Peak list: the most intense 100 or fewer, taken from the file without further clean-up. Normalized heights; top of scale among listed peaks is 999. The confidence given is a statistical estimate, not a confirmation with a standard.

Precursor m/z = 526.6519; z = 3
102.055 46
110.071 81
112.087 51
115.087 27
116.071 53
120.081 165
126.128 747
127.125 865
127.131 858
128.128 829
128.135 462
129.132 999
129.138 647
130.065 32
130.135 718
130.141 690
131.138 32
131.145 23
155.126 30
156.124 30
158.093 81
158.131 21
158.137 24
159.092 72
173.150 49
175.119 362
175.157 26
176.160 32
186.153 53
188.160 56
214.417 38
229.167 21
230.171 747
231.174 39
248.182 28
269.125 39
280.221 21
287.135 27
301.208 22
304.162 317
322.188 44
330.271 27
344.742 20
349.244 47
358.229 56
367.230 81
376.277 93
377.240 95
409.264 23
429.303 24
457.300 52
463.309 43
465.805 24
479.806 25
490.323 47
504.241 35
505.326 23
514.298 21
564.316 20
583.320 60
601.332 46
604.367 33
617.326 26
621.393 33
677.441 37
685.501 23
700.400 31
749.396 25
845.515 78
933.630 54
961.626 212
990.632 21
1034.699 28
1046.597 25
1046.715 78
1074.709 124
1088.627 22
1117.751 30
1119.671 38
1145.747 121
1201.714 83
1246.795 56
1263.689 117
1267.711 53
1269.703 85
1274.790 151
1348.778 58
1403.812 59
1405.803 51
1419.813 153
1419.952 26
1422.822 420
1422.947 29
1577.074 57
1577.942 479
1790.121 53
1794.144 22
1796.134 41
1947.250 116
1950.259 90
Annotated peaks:
m/z 175.119: y1 +R
m/z 304.162: y2 +E
m/z 504.241: y4 +AE
m/z 617.326: y5 +L
m/z 1088.627: y7 +NK(tmt)
m/z 1201.714: y8 +L
m/z 377.240: b1 +(tmt)-F
m/z 490.323: b2 +L
m/z 604.367: b3 +N
m/z 961.626: b4 +K(tmt)
m/z 1074.709: b5 +L
m/z 1145.747: b6 +A
m/z 1274.790: b7 +E
m/z 158.093: y1-17
m/z 287.135: y2-17
m/z 349.244: a1
m/z 933.630: a4
m/z 1046.715: a5
m/z 1117.751: a6
m/z 1246.795: a7
m/z 1577.942: p
m/z 102.055: immonium E
m/z 112.087: immonium R-17
m/z 120.081: immonium F
m/z 230.171: cleaved tag
m/z 126.128: reporter
m/z 127.125: reporter
m/z 127.131: reporter
m/z 128.128: reporter
m/z 128.135: reporter
m/z 129.132: reporter
m/z 129.138: reporter
m/z 130.135: reporter
m/z 130.141: reporter
m/z 131.138: reporter
m/z 131.145: reporter
m/z 231.174: cleaved tag+i
Peptide call: (tmt)-FLNK(tmt)LAEER
Reliability: 0.99
Modified residues: a TMT 6/10/11-plex tag on the N-terminus and a TMT 6/10/11-plex tag on K4 | Formula: C66[13C]8H122N16[15N]2O19 | Explained intensity: 76% | Bonds covered: 8 of 8 | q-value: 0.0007 | Protein match: Matrin-3 (MATR3, P43243) | Neutral mass: 1576.934 Da | Order taken from the database: none

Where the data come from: The material is from Homo sapiens. Experimental condition: strain: iPSC line with NKX2-1 GFP and SFTPC tdTomato reporters; material: iPSC-derived alveolar epithelial type 2 cells; genotype: doxycycline-inducible KRAS G12D in AAVS1; extract: whole proteome; tmt mix: doxycycline vs vehicle. Digest: trypsin. Data acquired on Q Exactive HF-X. Where isotope peaks gave a fragment's charge, it was converted to its singly charged m/z.